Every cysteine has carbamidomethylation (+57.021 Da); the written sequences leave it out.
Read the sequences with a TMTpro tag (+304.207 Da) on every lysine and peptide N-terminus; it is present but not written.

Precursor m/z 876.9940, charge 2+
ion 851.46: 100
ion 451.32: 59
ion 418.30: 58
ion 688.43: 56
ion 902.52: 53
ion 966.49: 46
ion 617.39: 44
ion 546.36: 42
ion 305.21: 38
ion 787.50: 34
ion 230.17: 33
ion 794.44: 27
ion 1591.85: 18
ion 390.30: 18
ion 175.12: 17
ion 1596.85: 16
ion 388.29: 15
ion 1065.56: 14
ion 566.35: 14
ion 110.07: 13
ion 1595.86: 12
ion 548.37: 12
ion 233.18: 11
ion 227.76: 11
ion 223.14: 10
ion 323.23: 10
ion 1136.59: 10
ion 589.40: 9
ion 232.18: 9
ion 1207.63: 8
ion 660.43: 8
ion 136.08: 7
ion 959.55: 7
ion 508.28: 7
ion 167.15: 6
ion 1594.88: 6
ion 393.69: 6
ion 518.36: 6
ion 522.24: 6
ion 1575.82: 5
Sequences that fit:
- LQAAVDGPMDK: secure
Molecular formula: C64[13C]14H131N15[15N]4O23S
Precursor mass error: -0.1 ppm
Intensity explained: 74%
Bond coverage: 9 of 10
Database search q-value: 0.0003
Organism: Homo sapiens
Stretches of unproven order: P8-M9
Ion assignments: 305.21: intact tag, 390.30: a_1, 418.30: b_1, 451.32: y_1, 518.36: a_2, 546.36: b_2, 566.35: y_2, 589.40: a_3, 617.39: b_3, 660.43: a_4, 688.43: b_4, 787.50: b_5, 794.44: y_4, 851.46: y_5, 902.52: b_6, 959.55: b_7, 966.49: y_6, 1065.56: y_7, 1136.59: y_8, 1207.63: y_9

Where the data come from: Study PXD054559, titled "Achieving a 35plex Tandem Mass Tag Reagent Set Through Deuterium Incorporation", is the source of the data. In terms of species, the sample is from Homo sapiens. The sample: material: cells. The digestion used trypsin. Fragmentation | HCD.